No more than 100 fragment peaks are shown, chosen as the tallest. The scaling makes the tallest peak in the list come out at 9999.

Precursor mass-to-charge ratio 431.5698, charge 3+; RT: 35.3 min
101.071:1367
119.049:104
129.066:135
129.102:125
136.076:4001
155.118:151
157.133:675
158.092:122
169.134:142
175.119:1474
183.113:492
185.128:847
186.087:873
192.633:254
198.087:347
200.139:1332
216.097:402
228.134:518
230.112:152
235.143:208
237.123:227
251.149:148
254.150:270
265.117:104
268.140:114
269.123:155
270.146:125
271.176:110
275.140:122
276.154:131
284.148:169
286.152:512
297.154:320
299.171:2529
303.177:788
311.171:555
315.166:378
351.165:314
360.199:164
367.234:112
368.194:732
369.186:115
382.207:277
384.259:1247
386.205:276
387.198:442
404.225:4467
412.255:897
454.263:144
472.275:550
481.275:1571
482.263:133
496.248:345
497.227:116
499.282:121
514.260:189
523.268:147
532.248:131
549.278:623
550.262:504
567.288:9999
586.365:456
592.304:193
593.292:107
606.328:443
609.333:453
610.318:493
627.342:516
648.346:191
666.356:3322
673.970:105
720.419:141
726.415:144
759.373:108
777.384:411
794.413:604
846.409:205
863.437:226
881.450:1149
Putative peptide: IANISQVYTQR (0.99)
Modified residues: none | Chemical formula: C56H93N17O18 | Calculated monoisotopic mass: 1291.6884 Da | Precursor error: -0.7 ppm | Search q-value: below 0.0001 | Protein's organism: Sordaria macrospora | Order not fixed by the main ion series: I1-A2
Ion assignments:
- Imm-Q, 101.071
- Imm-Y, 136.076
- a2, 157.133
- y1-NH3, 158.092
- y1, 175.119
- b2, 185.128
- int. AN, 186.087
- int. SQ-H2O, 198.087
- int. NI-CO, 200.139
- int. SQ, 216.097
- int. NI, 228.134
- int. TQ, 230.112
- int. YT-CO, 237.123
- int. YT, 265.117
- a3, 271.176
- y4-H2O^2, 275.140
- y4^2, 284.148
- y2-NH3, 286.152
- int. NIS-H2O, 297.154
- b3, 299.171
- y2, 303.177
- int. NIS, 315.166
- a4, 384.259
- int. ANIS, 386.205
- y3-NH3, 387.198
- y3, 404.225
- b4, 412.255
- b5-H2O, 481.275
- b5-NH3, 482.263
- b5, 499.282
- y4-H2O, 549.278
- y4-NH3, 550.262
- y4, 567.288
- b6-H2O, 609.333
- b6-NH3, 610.318
- b6, 627.342
- y5-H2O, 648.346
- y5, 666.356
- b7, 726.415
- y6-NH3, 777.384
- y6, 794.413
- y7-H2O, 863.437
- y7, 881.450

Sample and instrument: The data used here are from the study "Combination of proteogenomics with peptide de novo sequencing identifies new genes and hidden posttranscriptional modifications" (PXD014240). Sampled organism(s): Sordaria macrospora. The protease here was trypsin.